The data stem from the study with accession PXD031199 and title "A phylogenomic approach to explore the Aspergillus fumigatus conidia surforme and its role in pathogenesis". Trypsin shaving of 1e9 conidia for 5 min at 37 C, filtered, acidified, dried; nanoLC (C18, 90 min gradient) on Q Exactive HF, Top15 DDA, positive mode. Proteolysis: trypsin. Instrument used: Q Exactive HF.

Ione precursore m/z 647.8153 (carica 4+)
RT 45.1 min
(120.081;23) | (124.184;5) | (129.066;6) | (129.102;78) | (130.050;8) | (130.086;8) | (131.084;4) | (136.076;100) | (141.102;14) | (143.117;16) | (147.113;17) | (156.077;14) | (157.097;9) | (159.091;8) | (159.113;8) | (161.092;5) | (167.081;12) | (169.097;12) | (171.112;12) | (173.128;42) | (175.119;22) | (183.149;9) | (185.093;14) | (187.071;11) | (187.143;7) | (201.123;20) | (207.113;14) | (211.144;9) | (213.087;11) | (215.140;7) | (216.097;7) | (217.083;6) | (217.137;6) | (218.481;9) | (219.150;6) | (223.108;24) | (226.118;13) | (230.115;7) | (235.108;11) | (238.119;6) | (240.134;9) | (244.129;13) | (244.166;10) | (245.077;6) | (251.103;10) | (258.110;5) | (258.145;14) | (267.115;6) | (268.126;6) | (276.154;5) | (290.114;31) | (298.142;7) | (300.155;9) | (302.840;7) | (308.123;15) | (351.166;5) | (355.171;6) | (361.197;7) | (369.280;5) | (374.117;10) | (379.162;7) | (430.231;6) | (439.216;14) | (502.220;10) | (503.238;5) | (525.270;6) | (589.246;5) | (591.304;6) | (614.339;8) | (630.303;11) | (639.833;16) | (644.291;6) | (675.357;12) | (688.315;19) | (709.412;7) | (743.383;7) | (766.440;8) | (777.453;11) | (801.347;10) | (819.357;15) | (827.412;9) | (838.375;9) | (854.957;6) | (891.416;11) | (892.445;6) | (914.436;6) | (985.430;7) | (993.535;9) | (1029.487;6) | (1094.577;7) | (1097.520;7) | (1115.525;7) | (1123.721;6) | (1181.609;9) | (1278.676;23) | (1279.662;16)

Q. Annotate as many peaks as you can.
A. y1 (147.113) | y2 (276.154) | y3 (439.216) | y6 (777.453) | y8 (993.535) | y9 (1094.577) | y10 (1181.609) | y10(2+) (591.304) | y11 (1278.676) | y11(2+) (639.833) | y12(2+) (675.357) | b4 (430.231) | b6 (688.315) | b7 (819.357) | y1-H2O (129.102) | y1-NH3 (130.086) | y2-H2O (258.145) | b2-H2O (169.097) | b7-H2O (801.347) | b8-H2O (914.436) | a2 (159.113) | GSY-H2O internal (290.114) | GSY internal (308.123) | GSYA internal (379.162) | imm. Y (136.076)

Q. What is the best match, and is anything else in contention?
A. VSKDEEMLGSYAPSTTDKPIYEK - 99%